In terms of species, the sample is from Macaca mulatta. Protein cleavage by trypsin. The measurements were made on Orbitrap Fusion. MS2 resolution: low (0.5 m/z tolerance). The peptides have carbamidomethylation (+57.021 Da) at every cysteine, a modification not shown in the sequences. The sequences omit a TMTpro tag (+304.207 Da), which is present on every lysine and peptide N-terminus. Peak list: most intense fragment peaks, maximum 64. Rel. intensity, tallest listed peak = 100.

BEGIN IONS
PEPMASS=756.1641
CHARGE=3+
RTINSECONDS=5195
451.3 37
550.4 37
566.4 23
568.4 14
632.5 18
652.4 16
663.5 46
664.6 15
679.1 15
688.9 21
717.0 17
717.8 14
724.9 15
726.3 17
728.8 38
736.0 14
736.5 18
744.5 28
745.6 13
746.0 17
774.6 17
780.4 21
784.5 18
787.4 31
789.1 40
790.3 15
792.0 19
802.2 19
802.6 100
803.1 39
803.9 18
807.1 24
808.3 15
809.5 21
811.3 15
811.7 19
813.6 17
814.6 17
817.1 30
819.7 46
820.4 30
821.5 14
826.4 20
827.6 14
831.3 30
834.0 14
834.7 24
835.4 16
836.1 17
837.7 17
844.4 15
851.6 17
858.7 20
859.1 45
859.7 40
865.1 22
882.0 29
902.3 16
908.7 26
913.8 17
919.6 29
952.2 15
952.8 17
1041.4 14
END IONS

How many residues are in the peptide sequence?
Residue count: 12.

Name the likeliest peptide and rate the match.
KVVAEQLNLLVK
Conf.: very high

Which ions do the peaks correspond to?
451.3 y_1
550.4 y_2
663.5 y_3
566.4 y_7^2
568.4 b_5^2
632.5 b_6^2
688.9 b_7^2
746.0 b_8^2
802.6 b_9^2
859.1 b_10^2
908.7 b_11^2
664.6 y_3 isotope

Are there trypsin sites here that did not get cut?
The peptide has 1, after K1.